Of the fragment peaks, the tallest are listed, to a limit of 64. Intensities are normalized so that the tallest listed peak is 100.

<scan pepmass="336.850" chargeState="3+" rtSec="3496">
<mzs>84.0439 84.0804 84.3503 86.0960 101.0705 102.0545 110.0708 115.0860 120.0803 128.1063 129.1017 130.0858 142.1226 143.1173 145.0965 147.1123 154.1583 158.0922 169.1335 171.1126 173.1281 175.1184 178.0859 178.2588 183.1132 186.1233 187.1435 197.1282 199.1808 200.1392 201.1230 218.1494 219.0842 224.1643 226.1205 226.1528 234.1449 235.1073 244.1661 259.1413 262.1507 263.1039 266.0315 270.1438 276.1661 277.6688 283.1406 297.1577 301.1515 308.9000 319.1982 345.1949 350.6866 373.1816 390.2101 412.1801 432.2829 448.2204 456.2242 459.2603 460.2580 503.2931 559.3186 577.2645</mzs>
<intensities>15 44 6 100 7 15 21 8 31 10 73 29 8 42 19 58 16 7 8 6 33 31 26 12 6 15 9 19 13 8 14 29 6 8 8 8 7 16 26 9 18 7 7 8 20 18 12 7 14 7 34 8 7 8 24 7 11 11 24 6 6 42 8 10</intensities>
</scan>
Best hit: GKDFEITAK, probability 0.99
Mods: none; Formula: C45H73N11O15; Calculated monoisotopic mass: 1007.5288 Da; Explained intensity: 45%; Measured neutral mass: 1007.528 Da; Residues whose order the peaks leave open: G1-K2
What each peak is: Imm-L/I (86.10) | y1-H2O (129.10) | y1 (147.11) | Imm-K-NH3 (84.08) | y3 (319.20) | Imm-F (120.08) | y1-NH3 (130.09) | y2 (218.15) | Imm-E (102.05) | Imm-E-H2O (84.04) | b2 (186.12) | b3 (301.15) | y2-NH3 (201.12) | b3-H2O (283.14) | b4 (448.22) | y4 (432.28) | b5 (577.26) | y2-H2O (200.14)

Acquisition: Recorded for this sample: organism: Saccharomyces cerevisiae. Proteolysis was carried out with trypsin. Spectra were acquired by HCD fragmentation.